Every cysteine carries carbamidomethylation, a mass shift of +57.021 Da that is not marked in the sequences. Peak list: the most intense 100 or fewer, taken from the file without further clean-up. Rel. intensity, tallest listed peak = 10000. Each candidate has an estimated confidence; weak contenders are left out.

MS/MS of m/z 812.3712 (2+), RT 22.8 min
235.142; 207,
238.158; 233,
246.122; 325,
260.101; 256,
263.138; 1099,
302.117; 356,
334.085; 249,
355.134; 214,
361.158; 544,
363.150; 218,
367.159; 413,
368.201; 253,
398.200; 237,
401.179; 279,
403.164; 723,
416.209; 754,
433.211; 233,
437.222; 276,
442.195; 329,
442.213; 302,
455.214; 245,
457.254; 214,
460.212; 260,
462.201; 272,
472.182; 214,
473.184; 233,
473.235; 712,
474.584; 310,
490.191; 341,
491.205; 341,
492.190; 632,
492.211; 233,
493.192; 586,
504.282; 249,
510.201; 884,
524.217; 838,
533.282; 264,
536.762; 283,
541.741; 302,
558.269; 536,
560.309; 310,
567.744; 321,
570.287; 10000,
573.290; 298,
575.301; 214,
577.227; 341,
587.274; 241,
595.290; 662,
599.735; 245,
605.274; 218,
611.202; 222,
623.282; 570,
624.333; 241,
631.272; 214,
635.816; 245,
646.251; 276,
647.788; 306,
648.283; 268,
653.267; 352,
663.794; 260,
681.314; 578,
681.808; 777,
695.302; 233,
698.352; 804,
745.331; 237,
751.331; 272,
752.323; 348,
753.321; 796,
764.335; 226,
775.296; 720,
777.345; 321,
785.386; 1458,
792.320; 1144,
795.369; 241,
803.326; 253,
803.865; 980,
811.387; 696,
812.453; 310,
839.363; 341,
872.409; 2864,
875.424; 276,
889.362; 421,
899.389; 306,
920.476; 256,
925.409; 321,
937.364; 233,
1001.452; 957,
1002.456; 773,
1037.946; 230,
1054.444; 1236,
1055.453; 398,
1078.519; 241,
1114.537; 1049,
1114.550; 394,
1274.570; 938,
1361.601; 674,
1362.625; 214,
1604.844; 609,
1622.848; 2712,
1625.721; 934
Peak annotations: 235.142 = a2, 263.138 = b2, 367.159 = internal PGPD, 398.200 = y4-H2O, 403.164 = internal CLE, 416.209 = y4, 473.235 = y5, 492.190 = b4-H2O, 510.201 = b4, 524.217 = internal YSCL, 570.287 = y6, 595.290 = a5, 605.274 = b5-H2O, 623.282 = b5, 681.314 = y13++, 698.352 = y7, 752.323 = b6, 785.386 = y8, 803.865 = p-NH3++, 839.363 = b7, 872.409 = y9, 1001.452 = y10, 1002.456 = y10 isotope, 1054.444 = b9, 1055.453 = b9 isotope, 1114.537 = y11, 1274.570 = y12, 1361.601 = y13
Candidate peptides:
#1 VYSCLESSQPGPDGK	99%
Modifications: only the fixed ones | Error: +2.0 ppm | Protein: Uncharacterized protein (CCNA_00398, A0A0H3C6R0) | Residues: 102-116 | Species: Caulobacter vibrioides | Specificity: one end was not made by the enzyme | Order not shown by the fragments: V1-Y2, P12-K15

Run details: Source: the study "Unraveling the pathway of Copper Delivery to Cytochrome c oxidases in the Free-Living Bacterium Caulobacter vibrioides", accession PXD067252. Species sampled: Caulobacter vibrioides NA1000. Sample conditions: strain: NA1000; material: whole cells. Digestion protease: trypsin. The measurements were made on timsTOF Pro.